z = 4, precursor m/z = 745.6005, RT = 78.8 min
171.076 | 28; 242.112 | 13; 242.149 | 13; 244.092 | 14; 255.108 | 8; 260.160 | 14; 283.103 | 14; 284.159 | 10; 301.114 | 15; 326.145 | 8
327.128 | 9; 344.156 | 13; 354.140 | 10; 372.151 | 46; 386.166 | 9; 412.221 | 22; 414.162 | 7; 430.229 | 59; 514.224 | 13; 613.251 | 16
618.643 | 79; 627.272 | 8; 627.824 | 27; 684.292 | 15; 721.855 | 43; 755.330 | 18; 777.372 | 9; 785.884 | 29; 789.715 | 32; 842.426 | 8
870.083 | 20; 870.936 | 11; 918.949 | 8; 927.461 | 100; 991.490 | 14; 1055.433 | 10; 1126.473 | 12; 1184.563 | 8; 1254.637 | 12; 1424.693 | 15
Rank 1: GDAGAP(+15.99)GAP(+15.99)GSQGAP(+15.99)GLQGMP(+15.99)GERGAAGLP(+15.99)GP(+15.99)K (confidence 40%)
Annotated peaks: 927.461 is y19(2+), 618.643 is y19(3+), 430.229 is y4, 372.151 is b5, 721.855 is y15(2+), 789.715 is y25(3+), 785.884 is y16(2+), 171.076 is internal-P(+15.99)G, 627.824 is y13(2+), 412.221 is y4-H2O, 870.083 is y28(3+), 613.251 is b8, 1424.693 is y15-H2O, 301.114 is b4, 283.103 is b4-H2O, 260.160 is y2, 244.092 is b3, 991.490 is y21(2+), 344.156 is a5, 242.149 is y2-H2O, 242.112 is internal-GAP(+15.99), 514.224 is internal-P(+15.99)GSQGA, 1254.637 is y13, 1126.473 is b14, 870.936 is y18(2+), 1055.433 is b13, 354.140 is b5-H2O, 284.159 is internal-P(+15.99)GL, 386.166 is internal-P(+15.99)GSQ, 777.372 is y16-NH3(2+), 842.426 is y17(2+), 918.949 is y19-NH3(2+)

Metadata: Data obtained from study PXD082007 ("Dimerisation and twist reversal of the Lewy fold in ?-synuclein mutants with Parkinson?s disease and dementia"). Organism: Homo sapiens. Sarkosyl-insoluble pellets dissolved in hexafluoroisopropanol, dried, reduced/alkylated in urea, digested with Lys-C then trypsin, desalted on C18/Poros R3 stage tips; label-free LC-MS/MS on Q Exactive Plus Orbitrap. Conditions of this sample: material: brain; extract: sarkosyl-insoluble fraction; method: label-free LC-MS/MS, Q Exactive Plus. The protease here was trypsin. The method of fragmentation was HCD.